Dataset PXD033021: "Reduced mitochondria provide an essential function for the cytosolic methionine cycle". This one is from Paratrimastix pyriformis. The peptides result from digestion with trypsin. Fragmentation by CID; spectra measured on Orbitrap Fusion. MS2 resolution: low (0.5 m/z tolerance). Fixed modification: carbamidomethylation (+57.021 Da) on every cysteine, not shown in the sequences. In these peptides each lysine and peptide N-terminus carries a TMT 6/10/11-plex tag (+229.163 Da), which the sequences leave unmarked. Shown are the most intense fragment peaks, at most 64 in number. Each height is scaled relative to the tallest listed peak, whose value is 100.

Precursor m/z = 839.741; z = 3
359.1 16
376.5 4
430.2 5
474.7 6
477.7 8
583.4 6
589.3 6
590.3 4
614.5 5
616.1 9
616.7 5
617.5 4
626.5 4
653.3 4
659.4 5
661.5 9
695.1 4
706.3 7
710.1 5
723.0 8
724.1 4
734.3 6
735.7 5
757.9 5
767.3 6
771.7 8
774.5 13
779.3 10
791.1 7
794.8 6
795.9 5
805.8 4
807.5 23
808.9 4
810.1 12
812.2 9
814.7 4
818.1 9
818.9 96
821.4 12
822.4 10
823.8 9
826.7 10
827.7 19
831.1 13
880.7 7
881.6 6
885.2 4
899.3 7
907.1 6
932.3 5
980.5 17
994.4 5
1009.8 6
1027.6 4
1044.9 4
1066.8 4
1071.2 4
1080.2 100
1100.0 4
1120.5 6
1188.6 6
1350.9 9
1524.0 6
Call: EYSAEAGGPATAAAAAAAQAQAPEGG
Certainty: toss-up, 60%
Close rivals: something unlisted (toss-up, 40%)
Observed mass: 2516.201 Da
Fragment matches:
359.1 16 y4 or b1
376.5 4 unknown
430.2 5 y5
474.7 6 unknown
477.7 8 unknown
583.4 6 unknown
589.3 6 unknown
590.3 4 unknown
614.5 5 unknown
616.1 9 unknown
616.7 5 unknown
617.5 4 unknown
626.5 4 unknown
653.3 4 unknown
659.4 5 unknown
661.5 9 unknown
695.1 4 unknown
706.3 7 unknown
710.1 5 unknown
723.0 8 unknown
724.1 4 unknown
734.3 6 unknown
735.7 5 unknown
757.9 5 unknown
767.3 6 unknown
771.7 8 unknown
774.5 13 b15²⁺
779.3 10 unknown
791.1 7 unknown
794.8 6 unknown
795.9 5 unknown
805.8 4 unknown
807.5 23 unknown
808.9 4 unknown
810.1 12 b16²⁺
812.2 9 unknown
814.7 4 unknown
818.1 9 unknown
818.9 96 unknown
821.4 12 unknown
822.4 10 unknown
823.8 9 unknown
826.7 10 unknown
827.7 19 unknown
831.1 13 unknown
880.7 7 unknown
881.6 6 unknown
885.2 4 unknown
899.3 7 y10
907.1 6 unknown
932.3 5 unknown
980.5 17 b20²⁺
994.4 5 b8
1009.8 6 unknown
1027.6 4 unknown
1044.9 4 unknown
1066.8 4 unknown
1071.2 4 unknown
1080.2 100 b22²⁺
1100.0 4 unknown
1120.5 6 unknown
1188.6 6 unknown
1350.9 9 unknown
1524.0 6 unknown